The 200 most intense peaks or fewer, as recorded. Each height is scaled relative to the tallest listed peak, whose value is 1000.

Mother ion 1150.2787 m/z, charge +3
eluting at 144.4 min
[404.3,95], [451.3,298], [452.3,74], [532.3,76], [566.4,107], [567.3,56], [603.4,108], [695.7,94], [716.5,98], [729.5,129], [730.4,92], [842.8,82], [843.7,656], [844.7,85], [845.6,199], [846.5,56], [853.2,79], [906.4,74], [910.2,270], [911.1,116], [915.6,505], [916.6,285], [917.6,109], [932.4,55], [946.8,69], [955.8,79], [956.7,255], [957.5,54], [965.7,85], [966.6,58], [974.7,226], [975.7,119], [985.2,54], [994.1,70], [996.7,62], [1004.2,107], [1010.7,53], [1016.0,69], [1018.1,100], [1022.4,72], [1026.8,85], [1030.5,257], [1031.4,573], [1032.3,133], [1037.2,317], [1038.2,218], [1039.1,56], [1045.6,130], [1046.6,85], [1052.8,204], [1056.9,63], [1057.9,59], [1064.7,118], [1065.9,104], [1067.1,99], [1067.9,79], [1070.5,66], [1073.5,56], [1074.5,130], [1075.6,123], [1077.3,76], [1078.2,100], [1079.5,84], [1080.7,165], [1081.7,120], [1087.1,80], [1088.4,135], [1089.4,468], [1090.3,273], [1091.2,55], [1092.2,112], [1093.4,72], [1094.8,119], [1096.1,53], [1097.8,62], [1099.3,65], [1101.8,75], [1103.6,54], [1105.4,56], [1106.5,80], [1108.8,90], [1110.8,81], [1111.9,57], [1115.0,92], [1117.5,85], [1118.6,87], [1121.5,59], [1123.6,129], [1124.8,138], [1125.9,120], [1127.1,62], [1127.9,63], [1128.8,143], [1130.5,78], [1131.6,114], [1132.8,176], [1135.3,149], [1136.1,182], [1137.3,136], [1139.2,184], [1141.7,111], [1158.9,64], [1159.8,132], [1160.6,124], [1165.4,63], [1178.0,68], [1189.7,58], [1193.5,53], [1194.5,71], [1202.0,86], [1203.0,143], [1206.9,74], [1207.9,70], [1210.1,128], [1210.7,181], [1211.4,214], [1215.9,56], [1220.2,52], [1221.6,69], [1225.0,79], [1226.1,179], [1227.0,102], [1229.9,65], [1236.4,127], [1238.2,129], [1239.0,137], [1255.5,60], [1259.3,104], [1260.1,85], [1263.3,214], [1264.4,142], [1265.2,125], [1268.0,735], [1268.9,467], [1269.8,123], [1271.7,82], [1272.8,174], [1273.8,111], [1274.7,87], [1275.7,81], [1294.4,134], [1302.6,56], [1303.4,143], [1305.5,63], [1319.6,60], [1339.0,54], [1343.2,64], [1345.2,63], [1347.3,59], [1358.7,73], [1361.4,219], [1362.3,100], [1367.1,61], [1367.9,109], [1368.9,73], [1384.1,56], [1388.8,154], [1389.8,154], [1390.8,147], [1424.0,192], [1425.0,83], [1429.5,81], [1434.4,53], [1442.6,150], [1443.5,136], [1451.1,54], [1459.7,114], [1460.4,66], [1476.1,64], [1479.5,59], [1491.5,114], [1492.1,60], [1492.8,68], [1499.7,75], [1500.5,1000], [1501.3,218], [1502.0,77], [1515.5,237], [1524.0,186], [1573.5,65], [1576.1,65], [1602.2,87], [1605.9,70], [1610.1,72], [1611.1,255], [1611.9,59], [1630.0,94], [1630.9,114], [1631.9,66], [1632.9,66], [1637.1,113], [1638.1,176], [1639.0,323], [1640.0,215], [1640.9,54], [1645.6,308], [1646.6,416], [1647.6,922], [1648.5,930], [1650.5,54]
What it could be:
#1 [+304.2071]-VQALEEANNDLENK[+304.2071]IQ[+0.9840]DWYDK[+304.2071] (highly likely, 95%)
Modifications: a TMTpro tag on the N-terminus, a TMTpro tag on K14, deamidation on Q16 and a TMTpro tag on K21; Theoretical neutral mass: 3447.7980 Da; Error: +4.7 ppm; Protein match: Keratin, type I cytoskeletal 9 (KRT9, P35527); Observed mass: 3447.814 Da; Stretches of unproven order: N8-D10, L11-E12, N13-K14, I15-Q16
What each peak is:
451.3  y1
566.4  y2
729.5  y3
915.6  y4
1030.5  y5
1031.4  y11++
1238.2  y15++
1367.1  y17++
1424.0  y18++
404.3  b1
532.3  b2
603.4  b3
716.5  b4
845.6  b5
1045.6  b7
1388.8  b10
1630.9  b12
1089.4  b14++
1210.1  b16++
1268.0  b17++
1159.8  b8 or y6
452.3  y1 isotope
846.5  b5 isotope
916.6  y4 isotope
1046.6  b7 isotope
1389.8  b10 isotope
1631.9  b12 isotope

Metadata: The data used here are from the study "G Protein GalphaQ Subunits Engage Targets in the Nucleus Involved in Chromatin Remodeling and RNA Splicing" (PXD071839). Organism(s): Homo sapiens. Proximity labeling screen to identify signaling partners of the G protein alpha subunit Galphaq in HEK293A cells using TurboID fused to wild-type or constitutively active (Q209L) Galphaq, with a plasma membrane-targeted TurboID-CaaX as a non-specific control, each in triplicate. Biotinylated proteins were captured by streptavidin and quantified by TMT10plex multiplexed LC-MS/MS. Digestion protease: trypsin. Run on Orbitrap Fusion, fragmented with CID. Fragment masses are of low resolution, good to about 0.5 m/z.